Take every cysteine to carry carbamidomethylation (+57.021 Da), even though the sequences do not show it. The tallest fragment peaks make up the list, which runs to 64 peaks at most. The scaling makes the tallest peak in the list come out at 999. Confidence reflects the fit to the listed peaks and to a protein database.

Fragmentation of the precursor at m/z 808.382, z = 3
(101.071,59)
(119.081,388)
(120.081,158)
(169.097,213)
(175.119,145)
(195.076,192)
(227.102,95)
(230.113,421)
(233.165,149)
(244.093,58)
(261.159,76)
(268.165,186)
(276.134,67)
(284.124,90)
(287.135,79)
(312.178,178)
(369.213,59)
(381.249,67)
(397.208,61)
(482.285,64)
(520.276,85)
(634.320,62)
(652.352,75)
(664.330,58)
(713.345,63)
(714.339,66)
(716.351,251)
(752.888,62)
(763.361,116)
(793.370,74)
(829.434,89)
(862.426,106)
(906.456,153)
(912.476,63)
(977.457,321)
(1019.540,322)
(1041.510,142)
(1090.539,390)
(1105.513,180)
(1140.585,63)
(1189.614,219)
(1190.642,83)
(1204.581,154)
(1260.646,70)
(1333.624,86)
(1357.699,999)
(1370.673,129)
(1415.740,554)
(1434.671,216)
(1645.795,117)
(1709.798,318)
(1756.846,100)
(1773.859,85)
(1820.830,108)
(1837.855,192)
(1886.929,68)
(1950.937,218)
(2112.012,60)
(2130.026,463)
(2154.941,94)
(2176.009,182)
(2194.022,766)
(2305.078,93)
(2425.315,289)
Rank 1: TQGGELQFQTEVEM(ox)ISM(ox)AVHR
Chance of being right: 99%
Molecular formula: C101H163N29O36S2
Explained intensity: 46%
Cleavages seen: 14 of 20
Measured neutral mass: 2422.124 Da
Fragment assignments: 175.119: y(1), 312.178: y(2), 482.285: y(4), 716.351: y(6), 829.434: y(7), 1105.513: y(9), 1204.581: y(10), 1333.624: y(11), 1434.671: y(12), 1709.798: y(14), 1837.855: y(15), 1950.937: y(16), 2194.022: y(19), 230.113: b(2), 287.135: b(3), 714.339: b(7), 652.352: y(6)-CH4SO, 912.476: y(8)-CH4SO, 1041.510: y(9)-CH4SO, 1140.585: y(10)-CH4SO, 1370.673: y(12)-CH4SO, 1645.795: y(14)-CH4SO, 1773.859: y(15)-CH4SO, 1820.830: y(15)-NH3, 2130.026: y(19)-CH4SO, 2176.009: y(19)-H2O, 244.093: int(GGE), 101.071: Imm-Q, 120.081: Imm-F

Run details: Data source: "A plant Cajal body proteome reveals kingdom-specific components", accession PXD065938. The biological material was derived from Nicotiana benthamiana. The peptides come from proteins digested with trypsin. Processing: isotope clusters collapsed and converted to charge 1; other peaks left as measured.